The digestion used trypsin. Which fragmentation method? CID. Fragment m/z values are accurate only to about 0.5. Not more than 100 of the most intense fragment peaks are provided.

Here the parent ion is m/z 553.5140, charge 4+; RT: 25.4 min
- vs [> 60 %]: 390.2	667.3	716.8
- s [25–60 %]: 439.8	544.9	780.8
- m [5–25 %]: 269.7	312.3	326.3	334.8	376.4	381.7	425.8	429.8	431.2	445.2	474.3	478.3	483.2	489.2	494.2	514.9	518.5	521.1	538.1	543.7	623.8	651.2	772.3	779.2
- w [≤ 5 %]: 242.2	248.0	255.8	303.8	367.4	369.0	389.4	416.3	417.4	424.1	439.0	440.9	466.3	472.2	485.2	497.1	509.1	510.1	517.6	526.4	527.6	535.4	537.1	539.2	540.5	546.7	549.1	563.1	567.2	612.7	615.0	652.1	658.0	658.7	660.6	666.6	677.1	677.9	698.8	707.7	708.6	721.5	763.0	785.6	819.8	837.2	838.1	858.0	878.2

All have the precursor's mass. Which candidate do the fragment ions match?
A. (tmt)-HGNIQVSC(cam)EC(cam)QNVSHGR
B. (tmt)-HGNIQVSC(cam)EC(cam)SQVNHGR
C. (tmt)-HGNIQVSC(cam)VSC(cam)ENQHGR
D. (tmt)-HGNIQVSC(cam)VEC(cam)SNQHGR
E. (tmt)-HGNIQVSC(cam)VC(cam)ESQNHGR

Option D: (tmt)-HGNIQVSC(cam)VEC(cam)SNQHGR. Matched b and y ion counts: 27 for A, 26 for B, 28 for C, 31 for D and 28 for E.

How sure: 0.99
Annotated peaks:
| m/z | ion |
|---|---|
| 269.7 | b3^2+ |
| 326.3 | b4^2+ |
| 367.4 | b1 |
| 390.2 | b5^2+ |
| 429.8 | y7^2+ |
| 439.8 | b6^2+ |
| 445.2 | y11^3+ |
| 483.2 | b7^2+ |
| 494.2 | y8^2+ |
| 538.1 | b3 |
| 539.2 | b3 M+1 |
| 543.7 | y9^2+ |
| 623.8 | y10^2+ |
| 651.2 | b4 |
| 652.1 | b4 M+1 |
| 667.3 | y11^2+ |
| 716.8 | y12^2+ |
| 780.8 | y13^2+ |